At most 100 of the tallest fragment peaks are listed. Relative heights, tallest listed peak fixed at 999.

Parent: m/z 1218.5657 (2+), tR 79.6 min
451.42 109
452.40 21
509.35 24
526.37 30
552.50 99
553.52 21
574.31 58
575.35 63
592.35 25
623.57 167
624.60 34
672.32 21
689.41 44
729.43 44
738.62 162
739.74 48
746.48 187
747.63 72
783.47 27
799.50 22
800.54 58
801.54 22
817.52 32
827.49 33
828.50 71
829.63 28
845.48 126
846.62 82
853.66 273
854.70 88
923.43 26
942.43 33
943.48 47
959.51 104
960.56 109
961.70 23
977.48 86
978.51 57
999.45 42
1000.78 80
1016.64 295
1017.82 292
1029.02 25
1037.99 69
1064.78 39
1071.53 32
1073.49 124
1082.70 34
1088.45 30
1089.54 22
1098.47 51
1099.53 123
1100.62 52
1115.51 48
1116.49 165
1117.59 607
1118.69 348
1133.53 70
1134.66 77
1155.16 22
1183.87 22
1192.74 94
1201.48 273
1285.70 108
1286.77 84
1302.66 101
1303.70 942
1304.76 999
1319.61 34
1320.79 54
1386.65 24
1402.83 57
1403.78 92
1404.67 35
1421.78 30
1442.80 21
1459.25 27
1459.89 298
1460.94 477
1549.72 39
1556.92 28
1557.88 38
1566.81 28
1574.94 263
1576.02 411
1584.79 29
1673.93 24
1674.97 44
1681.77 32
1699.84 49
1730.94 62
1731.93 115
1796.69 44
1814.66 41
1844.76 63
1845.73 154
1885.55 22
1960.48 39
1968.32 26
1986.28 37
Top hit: QYANDNGVDGVWTYDDATK[TMTpro] - 99%
Modifications: a TMTpro tag on K19
Chemical formula: C100[13C]7H155N25[15N]2O38
Calculated monoisotopic mass: 2435.1202 Da
Precursor mass error: -1.4 ppm
Explained intensity: 53%
From protein: Immunoglobulin G-binding protein G (spg, P06654)
Location: 328-346
Species: Streptococcus sp.
Order taken from the database: Q1-Y2, A3-D5, G10-V11
Matched peaks: y1 +K[TMTpro] at 451.42 | y2 +T at 552.50 | y3 +A at 623.57 | y4 +D at 738.62 | y5 +D at 853.66 | y6 +Y at 1016.64 | y7 +T at 1117.59 | y8 +W at 1303.70 | y10 +GV at 1459.89 | y11 +D at 1574.94 | y12 +V at 1673.93 | y13 +G at 1730.94 | y17 2+ at 1073.49 | b5 at 592.35 | b9 at 977.48 | b11 +GV at 1133.53 | b12 +W at 1319.61 | y8-H2O at 1285.70 | y10-NH3 at 1442.80 | y11-H2O at 1556.92 | y11-NH3 at 1557.88 | b5-H2O at 574.31 | b5-NH3 at 575.35 | b6-NH3 at 689.41 | b7-NH3 at 746.48 | b8-NH3 at 845.48 | b9-H2O at 959.51 | b9-NH3 at 960.56 | b12-NH3 at 1302.66 | b13-NH3 at 1403.78 | b14-NH3 at 1566.81 | b15-NH3 at 1681.77 | y1 M+1 at 452.40 | y2 M+1 at 553.52 | y3 M+1 at 624.60 | y4 M+1 at 739.74 | b7-NH3 M+1 at 747.63 | b8-NH3 M+1 at 846.62 | y5 M+1 at 854.70 | b9-NH3 M+1 at 961.70 | b9 M+1 at 978.51 | y7 M+1 at 1118.69 | b13-NH3 M+1 at 1404.67

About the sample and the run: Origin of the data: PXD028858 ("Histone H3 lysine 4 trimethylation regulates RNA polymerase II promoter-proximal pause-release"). The material is from Mus musculus. Sample conditions: strain: E14 embryonic stem cells, DPY30-mAID; material: cells; extract: immunoprecipitate; mixed conditions: vehicle (DMSO) 0 h and auxin 8 h; anti-RNA polymerase II and IgG control pull-downs. Proteolysis: trypsin. Tandem mass spectra were obtained on Orbitrap Fusion Lumos by means of CID fragmentation. Fragment m/z values are accurate only to about 0.5.